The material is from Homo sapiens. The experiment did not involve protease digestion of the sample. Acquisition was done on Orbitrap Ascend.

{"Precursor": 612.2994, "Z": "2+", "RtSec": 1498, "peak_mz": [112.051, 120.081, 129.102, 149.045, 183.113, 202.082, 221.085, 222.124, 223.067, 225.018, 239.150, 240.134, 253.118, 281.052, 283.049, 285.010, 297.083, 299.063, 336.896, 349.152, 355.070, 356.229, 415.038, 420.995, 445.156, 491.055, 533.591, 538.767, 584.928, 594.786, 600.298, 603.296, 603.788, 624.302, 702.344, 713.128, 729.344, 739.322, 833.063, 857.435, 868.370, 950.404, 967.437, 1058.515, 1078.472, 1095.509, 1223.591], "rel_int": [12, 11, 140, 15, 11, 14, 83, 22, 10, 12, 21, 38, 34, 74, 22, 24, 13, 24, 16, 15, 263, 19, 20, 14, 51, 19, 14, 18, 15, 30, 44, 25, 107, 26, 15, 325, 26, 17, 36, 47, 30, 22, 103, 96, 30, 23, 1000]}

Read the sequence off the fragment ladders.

The precursor at m/z 612.2994, charge 2+, has a neutral mass of 1222.584 Da.

y ions: C-terminus first, starting mass water plus a proton (19.018):
y2 253.118: +234.100 = possibly A + Y, or F + S, or H + P (order not shown)
y? 624.302: +371.184 = unidentified residues
y? 739.322: +115.020 = D
y? 868.370: +129.048 = E
y? 967.437: +99.067 = V
y? 1095.509: +128.072 = Q
Intact peptide (MH+) less the final y ion: 128.08 = K

b ladder as read from the N-terminus, with a proton (1.007) as the base:
b? 356.229: +355.222 = unidentified residues
b? 600.298: +244.069 = possibly D + E, or M(+15.99) + P (order not shown)
b? 729.344: +129.046 = E
b? 857.435: +128.091 = K
b? 1058.515: +201.080 = possibly N + S (order not shown)
The whole peptide (MH+ - H2O) lies 147.07 above the last b ion, matching F

Joining the ladders at b 857.435 and y 253.118: 114.05 = N
Joining the ladders at b 1058.515 and y 253.118: 87.03 = S

We match the spectrum to KQVEDEKNSF, calculated mass 1222.583 Da.

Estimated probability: 0.99
Annotated peaks: [(120.081, "Imm-F"), (239.150, "b2-H2O"), (240.134, "b2-NH3"), (253.118, "y2"), (349.152, "y3-H2O"), (356.229, "b3"), (600.298, "b5"), (603.296, "precursor-H2O++"), (603.788, "precursor-NH3++"), (624.302, "y5"), (729.344, "b6"), (739.322, "y6"), (857.435, "b7"), (868.370, "y7"), (950.404, "y8-NH3"), (967.437, "y8"), (1058.515, "b9"), (1078.472, "y9-NH3"), (1095.509, "y9"), (1223.591, "precursor")]